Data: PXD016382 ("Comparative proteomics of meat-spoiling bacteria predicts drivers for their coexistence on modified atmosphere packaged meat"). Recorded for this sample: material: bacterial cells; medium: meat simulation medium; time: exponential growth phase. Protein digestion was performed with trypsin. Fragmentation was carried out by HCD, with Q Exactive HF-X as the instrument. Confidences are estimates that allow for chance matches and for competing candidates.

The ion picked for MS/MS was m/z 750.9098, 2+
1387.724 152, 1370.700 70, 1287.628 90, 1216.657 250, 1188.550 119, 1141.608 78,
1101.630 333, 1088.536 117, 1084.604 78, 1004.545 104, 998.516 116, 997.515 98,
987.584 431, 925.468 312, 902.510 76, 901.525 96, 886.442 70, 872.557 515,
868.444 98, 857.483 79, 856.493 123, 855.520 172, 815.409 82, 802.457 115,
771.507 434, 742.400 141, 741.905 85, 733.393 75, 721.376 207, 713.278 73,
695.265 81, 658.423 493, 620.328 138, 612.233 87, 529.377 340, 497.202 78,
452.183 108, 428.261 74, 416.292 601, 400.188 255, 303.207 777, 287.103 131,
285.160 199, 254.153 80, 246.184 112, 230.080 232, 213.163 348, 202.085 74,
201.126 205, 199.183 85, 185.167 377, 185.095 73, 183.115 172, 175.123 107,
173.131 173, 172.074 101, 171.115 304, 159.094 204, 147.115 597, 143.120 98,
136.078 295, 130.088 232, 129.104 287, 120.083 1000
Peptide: LGNDNDTLEILGVK 99%
Mods: none | Molecular formula: C64H109N17O24 | Precursor error: +14.6 ppm | Backbone bonds with an ion: 13 of 13 | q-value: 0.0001 | From protein: HPr kinase/phosphorylase (hprK, A0AB35FYP4) | Protein positions: 248-261 | Protein's organism: Leuconostoc gelidum | Residues the ladder does not order: none
Peak labels:
y1 147.115
y2 246.184
y3 303.207
y4 416.292
y5 529.377
y6 658.423
y7 771.507
y8 872.557
y9 987.584
y10 1101.630
y11 1216.657
y13 1387.724
b2 171.115
b3 285.160
b4 400.188
y1-18 129.104
y1-17 130.088
y10-17 1084.604
y13-17 1370.700
b5-17 497.202
b6-17 612.233
b7-17 713.278
a2 143.120
parent-18^2 741.905
parent-17^2 742.400
internal GN 172.074
internal ND-28 202.085
internal ND 230.080
internal GND 287.103